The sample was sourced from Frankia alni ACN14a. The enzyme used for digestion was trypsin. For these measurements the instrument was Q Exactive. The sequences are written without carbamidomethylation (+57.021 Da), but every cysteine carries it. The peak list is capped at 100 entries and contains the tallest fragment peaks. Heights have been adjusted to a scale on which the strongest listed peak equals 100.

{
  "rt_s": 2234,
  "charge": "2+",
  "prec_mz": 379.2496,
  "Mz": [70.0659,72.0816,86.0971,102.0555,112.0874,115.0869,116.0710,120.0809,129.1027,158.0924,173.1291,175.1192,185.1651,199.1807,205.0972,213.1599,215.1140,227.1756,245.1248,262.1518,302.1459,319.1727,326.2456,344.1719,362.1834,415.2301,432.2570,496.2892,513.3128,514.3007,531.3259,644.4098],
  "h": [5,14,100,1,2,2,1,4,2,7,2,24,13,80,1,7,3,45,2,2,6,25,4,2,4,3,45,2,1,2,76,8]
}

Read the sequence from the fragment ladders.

Neutral mass 756.485 Da (precursor m/z 379.2496, 2+).

Starting from water plus a proton (19.018), the y series reads from the C-terminus:
y1 175.1192: +156.1014 = R
y2 262.1518: +87.0326 = S
y3 319.1727: +57.0209 = G
y4 432.2570: +113.0843 = L/I
y5 531.3259: +99.0689 = V
y6 644.4098: +113.0839 = L/I
Difference between MH+ and the last y ion: 113.08 = L/I

The b-ion series, read from the N-terminus, with a start of 1.007 (one proton):
b2 227.1756: +226.1683 = a gap consistent with L/I + L/I
b3 326.2456: +99.0700 = V

The peptide matched here is LLVLGSR; its mass is calculated as 756.486 Da. The masses do not tell L from I, so that choice is not read from the ladders.

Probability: 0.99
Peaks accounted for: 72.0816 Imm-V | 86.0971 Imm-L/I | 112.0874 Imm-R-NH3 | 158.0924 y1-NH3 | 175.1192 y1 | 185.1651 internal LV-CO | 199.1807 a2 | 213.1599 internal LV | 227.1756 b2 | 245.1248 y2-NH3 | 262.1518 y2 | 302.1459 y3-NH3 | 319.1727 y3 | 326.2456 b3 | 415.2301 y4-NH3 | 432.2570 y4 | 513.3128 y5-H2O | 514.3007 y5-NH3 | 531.3259 y5 | 644.4098 y6